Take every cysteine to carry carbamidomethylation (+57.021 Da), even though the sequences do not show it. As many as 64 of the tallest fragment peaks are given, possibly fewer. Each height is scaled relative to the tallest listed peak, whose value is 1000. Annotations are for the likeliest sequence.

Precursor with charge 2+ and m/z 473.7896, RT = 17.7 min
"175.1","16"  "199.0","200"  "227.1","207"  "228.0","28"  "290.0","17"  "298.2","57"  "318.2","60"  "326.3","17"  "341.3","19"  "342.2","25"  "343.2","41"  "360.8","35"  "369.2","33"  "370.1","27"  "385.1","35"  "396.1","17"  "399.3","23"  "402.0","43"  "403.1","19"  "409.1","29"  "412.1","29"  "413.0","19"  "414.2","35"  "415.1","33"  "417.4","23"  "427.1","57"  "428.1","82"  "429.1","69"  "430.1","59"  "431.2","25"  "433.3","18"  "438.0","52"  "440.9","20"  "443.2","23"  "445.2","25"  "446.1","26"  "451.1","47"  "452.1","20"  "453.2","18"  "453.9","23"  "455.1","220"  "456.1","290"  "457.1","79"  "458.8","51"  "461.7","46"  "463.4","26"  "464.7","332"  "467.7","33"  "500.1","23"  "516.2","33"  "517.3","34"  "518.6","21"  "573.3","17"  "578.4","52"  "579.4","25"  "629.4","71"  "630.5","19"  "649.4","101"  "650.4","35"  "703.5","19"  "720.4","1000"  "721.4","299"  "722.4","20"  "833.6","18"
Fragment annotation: y3 +GNK 318.2; y5 +FI 578.4; y6 +A 649.4; y7 +A 720.4; b2 +II 227.1; b3 +A 298.2; b4 +A 369.2; b5 +F 516.2; b6 +I 629.4; precursor-H2O^2+ 464.7; y5 isotope 579.4; b6 isotope 630.5; y6 isotope 650.4; y7 isotope 721.4
Possible sequences:
- IIAAFIGNK, firm
Chemical formula: C45H75N11O11
Calculated monoisotopic mass: 945.5648 Da
Bond coverage: 5 of 8
Order taken from the database: G7-K9

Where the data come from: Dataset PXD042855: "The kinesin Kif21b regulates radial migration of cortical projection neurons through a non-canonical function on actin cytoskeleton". Species: Mus musculus. The sample: material: brain cortex; time: embryonic day 18. The peptides come from proteins digested with trypsin. Instrument: Orbitrap Exploris 480; fragmentation: CID. MS2 resolution: low (0.5 m/z tolerance).